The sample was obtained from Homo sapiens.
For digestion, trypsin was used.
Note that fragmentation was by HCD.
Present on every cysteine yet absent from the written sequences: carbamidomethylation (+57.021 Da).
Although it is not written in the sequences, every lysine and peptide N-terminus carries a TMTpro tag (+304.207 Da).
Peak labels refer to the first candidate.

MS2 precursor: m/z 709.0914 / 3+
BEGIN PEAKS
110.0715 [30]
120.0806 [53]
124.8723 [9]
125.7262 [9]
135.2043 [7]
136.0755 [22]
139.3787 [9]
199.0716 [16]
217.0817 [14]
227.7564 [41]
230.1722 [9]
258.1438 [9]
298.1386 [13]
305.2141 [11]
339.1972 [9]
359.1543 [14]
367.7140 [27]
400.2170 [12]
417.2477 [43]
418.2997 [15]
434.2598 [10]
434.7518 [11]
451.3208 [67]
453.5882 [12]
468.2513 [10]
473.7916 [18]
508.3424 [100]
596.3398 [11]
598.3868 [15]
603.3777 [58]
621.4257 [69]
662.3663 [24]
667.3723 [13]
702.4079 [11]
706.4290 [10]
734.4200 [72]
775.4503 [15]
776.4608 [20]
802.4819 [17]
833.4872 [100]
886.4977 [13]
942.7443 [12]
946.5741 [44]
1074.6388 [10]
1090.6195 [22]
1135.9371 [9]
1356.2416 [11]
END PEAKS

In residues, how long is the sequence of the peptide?
Residues: 15.

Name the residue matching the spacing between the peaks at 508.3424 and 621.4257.
Difference 113.0833, in line with leucine or isoleucine (L/I) (residue mass 113.0841).

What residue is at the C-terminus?
Lysine, K.

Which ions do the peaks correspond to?
508.3424 (y2) | 833.4872 (b5) | 734.4200 (b4) | 621.4257 (y3) | 451.3208 (y1) | 603.3777 (b3) | 946.5741 (b6) | 1090.6195 (b8) | 199.0716 (int. DT-H2O) | 418.2997 (b1) | 359.1543 (int. SGVD) | 217.0817 (int. DT) | 305.2141 (cleaved tag) | 706.4290 (a4) | 258.1438 (int. LSG)

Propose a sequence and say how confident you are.
#1 LGQMVLSGVDTVLGK, secure